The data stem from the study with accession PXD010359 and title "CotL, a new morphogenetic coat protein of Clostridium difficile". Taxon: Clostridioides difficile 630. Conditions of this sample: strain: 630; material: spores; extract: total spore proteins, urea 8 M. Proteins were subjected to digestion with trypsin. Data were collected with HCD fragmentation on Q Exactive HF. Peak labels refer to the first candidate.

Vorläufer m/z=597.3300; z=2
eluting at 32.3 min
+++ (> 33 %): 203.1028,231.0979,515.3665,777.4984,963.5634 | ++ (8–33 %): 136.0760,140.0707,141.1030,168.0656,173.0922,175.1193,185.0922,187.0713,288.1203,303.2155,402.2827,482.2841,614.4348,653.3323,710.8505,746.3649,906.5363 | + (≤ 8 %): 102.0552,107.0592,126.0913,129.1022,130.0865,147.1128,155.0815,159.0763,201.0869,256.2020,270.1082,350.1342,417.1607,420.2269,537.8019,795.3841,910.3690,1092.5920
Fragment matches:
- y(1) +R, 175.1193
- y(2) +K, 303.2155
- y(3) +V, 402.2827
- y(4) +L, 515.3665
- y(5) +V, 614.4348
- y(6) +Y, 777.4984
- y(7) +E, 906.5363
- y(8) +G, 963.5634
- y(8)^2, 482.2841
- b(2) +TE, 231.0979
- b(3) +G, 288.1203
- b(4) +E, 417.1607
- y(9)-18^2, 537.8019
- b(3)-18, 270.1082
- a(2), 203.1028
- int(EG-28), 159.0763
- int(EG), 187.0713
- int(GEY), 350.1342
- Imm-E, 102.0552
- Imm-Y, 136.0760
Top candidate: TEGEYVLVKR (0.99)
Modifications: none; Elemental formula: C53H88N14O17; Mass error: +0.2 ppm; Matched intensity: 75%; Protein: Electron transfer flavoprotein small subunit (etfB3, Q18AQ6); Taxon: Clostridioides difficile; Neutral mass: 1192.645 Da